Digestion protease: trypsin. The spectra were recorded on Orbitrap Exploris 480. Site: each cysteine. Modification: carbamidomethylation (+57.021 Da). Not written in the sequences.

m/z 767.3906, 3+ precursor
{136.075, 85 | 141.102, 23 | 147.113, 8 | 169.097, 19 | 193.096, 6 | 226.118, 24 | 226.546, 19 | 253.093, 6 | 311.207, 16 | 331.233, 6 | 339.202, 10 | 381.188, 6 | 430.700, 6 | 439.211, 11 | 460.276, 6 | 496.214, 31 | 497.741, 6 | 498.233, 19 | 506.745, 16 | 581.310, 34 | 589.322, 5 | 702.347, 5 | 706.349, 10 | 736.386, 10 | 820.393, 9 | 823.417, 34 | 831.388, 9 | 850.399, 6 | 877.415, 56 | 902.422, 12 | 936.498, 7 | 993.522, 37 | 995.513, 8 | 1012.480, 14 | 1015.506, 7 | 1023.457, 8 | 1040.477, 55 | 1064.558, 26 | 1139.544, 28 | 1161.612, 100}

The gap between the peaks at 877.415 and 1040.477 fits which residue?
Difference 163.062, in line with tyrosine (Y) (residue mass 163.063).

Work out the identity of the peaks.
147.11 y1+, 331.23 y3+, 460.28 y4+, 589.32 y5+, 736.39 y6+, 823.42 y7+, 936.50 y8+, 993.52 y9+, 1064.56 y10+, 1161.61 y11+, 581.31 y11++, 381.19 b4+, 496.21 b5+, 706.35 b7+, 820.39 b8+, 877.42 b9+, 439.21 b9++, 1040.48 b10+, 1139.54 b11+, 226.12 b3-H2O+, 430.70 b9-NH3++, 1023.46 b10-NH3+, 1012.48 b20-NH3++, 141.10 internal PA-CO, 169.10 internal PA, 253.09 internal HD, 339.20 internal PAGI, 136.08 imm Y

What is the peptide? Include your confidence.
TAAHDPLNGYVPAGISFEEALK - 0.99

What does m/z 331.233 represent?
m/z 331.233: y3+, the last 3 residues (ALK), charge 1+.

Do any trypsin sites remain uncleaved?
No, none.

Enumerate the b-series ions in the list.
b4, b5, b7, b8, b9, b10 and b11.